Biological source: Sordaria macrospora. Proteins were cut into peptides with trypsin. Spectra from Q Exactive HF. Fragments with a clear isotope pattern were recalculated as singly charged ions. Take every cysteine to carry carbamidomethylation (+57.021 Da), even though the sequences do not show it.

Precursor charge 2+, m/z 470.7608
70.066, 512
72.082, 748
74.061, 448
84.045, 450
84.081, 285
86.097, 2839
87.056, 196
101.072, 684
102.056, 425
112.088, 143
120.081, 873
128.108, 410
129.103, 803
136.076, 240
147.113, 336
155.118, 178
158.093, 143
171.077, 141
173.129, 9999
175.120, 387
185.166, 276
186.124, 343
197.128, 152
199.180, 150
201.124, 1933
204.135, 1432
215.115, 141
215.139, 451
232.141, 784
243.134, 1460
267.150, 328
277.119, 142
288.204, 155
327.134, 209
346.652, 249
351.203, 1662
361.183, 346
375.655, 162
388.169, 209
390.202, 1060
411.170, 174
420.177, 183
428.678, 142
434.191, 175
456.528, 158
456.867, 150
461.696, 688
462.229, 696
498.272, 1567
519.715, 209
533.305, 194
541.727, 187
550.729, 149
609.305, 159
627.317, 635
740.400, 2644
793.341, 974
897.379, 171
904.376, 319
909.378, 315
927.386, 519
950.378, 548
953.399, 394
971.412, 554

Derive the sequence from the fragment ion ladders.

With a charge of 2+, the precursor at m/z 470.7608 amounts to 939.507 Da as a neutral molecule.

The y ions, taken from the C-terminus, build up from water plus a proton (19.018):
y1 147.113: +128.095 = K
y2 204.135: +57.022 = G
y3 351.203: +147.068 = F
y4 498.272: +147.069 = F
y5 627.317: +129.045 = E
y6 740.400: +113.083 = L/I
Step from the final y ion to the whole peptide (MH+): 200.11 = a mass that would fit L/I + S, or T + V

From these steps alone: [200.11]LEFFGK. Leu and Ile weigh the same, so both are written L.

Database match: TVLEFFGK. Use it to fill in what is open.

- TV: calculated 200.116, observed 200.11
The peptide's calculated mass is 939.507 Da.

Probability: 99%
What each peak is: 72.082 immonium V, 74.061 a1, 84.045 immonium E-H2O, 84.081 immonium K-NH3, 86.097 immonium L/I, 102.056 immonium E, 120.081 immonium F, 129.103 y1-H2O, 147.113 y1, 173.129 a2, 186.124 y2-H2O, 201.124 b2, 204.135 y2, 215.139 int. LE-CO, 243.134 int. LE, 277.119 int. EF, 351.203 y3, 390.202 int. LEF, 498.272 y4, 609.305 y5-H2O, 627.317 y5, 740.400 y6